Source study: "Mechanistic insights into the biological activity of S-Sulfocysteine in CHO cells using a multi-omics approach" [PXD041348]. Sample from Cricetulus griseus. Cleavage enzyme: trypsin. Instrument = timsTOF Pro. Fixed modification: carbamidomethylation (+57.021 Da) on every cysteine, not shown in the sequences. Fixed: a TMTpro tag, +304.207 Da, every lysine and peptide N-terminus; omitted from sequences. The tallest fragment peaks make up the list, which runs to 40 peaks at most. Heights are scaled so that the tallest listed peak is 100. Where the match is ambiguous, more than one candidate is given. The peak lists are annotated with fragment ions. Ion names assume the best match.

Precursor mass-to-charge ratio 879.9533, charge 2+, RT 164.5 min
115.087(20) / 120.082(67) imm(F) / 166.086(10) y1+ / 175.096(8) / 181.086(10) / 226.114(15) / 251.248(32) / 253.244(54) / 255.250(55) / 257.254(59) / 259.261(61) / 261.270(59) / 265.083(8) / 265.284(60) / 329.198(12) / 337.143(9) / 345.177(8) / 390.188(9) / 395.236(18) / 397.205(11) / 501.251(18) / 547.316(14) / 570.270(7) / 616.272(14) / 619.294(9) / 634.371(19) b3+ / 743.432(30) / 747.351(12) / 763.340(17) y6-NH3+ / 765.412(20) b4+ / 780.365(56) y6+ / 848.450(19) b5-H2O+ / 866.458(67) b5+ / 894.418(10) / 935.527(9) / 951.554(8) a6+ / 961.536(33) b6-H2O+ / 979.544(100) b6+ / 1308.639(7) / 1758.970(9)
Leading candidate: SIEMTIPQFQNF
Estimated confidence: fairly high
Bond coverage: 5 of 11 | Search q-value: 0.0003 | Measured neutral mass: 1757.892 Da | Termini: one end was not made by the enzyme | Residues the ladder does not order: S1-E3, P7-N11